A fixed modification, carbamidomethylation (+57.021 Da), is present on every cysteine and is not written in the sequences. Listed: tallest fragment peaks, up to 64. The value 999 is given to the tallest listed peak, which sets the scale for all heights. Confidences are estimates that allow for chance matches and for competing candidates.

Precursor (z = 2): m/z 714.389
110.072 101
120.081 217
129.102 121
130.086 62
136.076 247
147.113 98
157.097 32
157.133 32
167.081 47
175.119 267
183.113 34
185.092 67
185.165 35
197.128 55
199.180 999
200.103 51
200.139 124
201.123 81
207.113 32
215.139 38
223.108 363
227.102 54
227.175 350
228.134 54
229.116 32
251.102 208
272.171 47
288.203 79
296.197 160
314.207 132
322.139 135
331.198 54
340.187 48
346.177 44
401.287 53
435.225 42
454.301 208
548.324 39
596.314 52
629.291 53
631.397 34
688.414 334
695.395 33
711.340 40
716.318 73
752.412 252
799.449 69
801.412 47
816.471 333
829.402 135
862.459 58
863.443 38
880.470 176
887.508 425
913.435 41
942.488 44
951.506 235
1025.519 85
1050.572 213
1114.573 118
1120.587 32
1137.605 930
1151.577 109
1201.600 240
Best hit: LISYAQGFM(+15.99)LLR
Est. probability: 99%
Elemental formula: C66H106N16O17S
Calculated monoisotopic mass: 1426.7643 Da
Matched intensity: 73%
Bonds covered: 9 of 11
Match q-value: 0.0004
Matched peaks: 175.12 = y1, 288.20 = y2, 401.29 = y3, 548.32 = y4, 695.40 = y5, 752.41 = y6, 951.51 = y8, 1114.57 = y9, 1201.60 = y10, 227.18 = b2, 314.21 = b3, 631.40 = y5-CH4SO, 688.41 = y6-CH4SO, 816.47 = y7-CH4SO, 887.51 = y8-CH4SO, 1050.57 = y9-CH4SO, 1137.61 = y10-CH4SO, 296.20 = b3-H2O, 199.18 = a2, 183.11 = int IS-H2O, 200.10 = int AQ, 201.12 = int IS, 223.11 = int SY-CO, 251.10 = int SY, 322.14 = int SYA, 435.23 = int ISYA, 120.08 = Imm-F, 136.08 = Imm-Y

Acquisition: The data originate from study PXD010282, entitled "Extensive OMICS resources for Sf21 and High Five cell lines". Species listed for the study: Spodoptera frugiperda and Trichoplusia ni. Sample conditions: strain: Sf21; material: cells; extract: tryptic peptides, high pH reversed-phase prefractionated; method: MaxQuant Andromeda peak list, HCD FTMS. Protease: trypsin. The software merged each recognised isotope cluster into one peak at charge 1.